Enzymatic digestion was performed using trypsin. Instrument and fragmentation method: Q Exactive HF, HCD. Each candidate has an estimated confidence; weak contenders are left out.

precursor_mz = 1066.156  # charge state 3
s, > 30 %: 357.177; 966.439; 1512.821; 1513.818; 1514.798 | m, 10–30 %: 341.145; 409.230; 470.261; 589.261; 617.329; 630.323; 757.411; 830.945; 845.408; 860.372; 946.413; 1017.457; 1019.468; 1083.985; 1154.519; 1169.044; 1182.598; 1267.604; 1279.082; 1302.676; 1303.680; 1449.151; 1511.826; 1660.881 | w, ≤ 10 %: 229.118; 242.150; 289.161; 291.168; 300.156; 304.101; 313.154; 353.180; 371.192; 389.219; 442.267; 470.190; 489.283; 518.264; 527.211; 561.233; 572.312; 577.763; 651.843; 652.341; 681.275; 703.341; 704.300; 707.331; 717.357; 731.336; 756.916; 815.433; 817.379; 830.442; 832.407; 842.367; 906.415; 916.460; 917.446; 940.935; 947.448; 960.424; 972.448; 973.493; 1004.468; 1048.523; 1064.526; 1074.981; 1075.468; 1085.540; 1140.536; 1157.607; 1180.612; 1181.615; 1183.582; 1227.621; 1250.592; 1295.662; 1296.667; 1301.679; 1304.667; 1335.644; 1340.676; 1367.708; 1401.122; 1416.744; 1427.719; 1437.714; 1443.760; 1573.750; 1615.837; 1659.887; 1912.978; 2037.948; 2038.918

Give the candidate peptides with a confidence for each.
GEIPGGEGYGIEPENEMGLLHAEIDGNENR (near certain)

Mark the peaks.
289.161 (y2) | 300.156 (b3) | 341.145 (int PEN) | 470.190 (int EPEN) | 561.233 (int PGGEGY) | 577.763 (y10^2) | 589.261 (y5) | 704.300 (y6) | 817.379 (y7) | 842.367 (b9-H2O) | 860.372 (b9) | 906.415 (y16^2) | 946.413 (y8) | 966.439 (y27^3) | 1017.457 (y9) | 1019.468 (y18^2) | 1074.981 (y19-H2O^2) | 1075.468 (y19-NH3^2) | 1083.985 (y19^2) | 1140.536 (y20^2) | 1154.519 (y10) | 1169.044 (y21^2) | 1250.592 (y22^2) | 1267.604 (y11) | 1279.082 (y23^2) | 1437.714 (y13) | 1449.151 (y27^2) | 2037.948 (y18)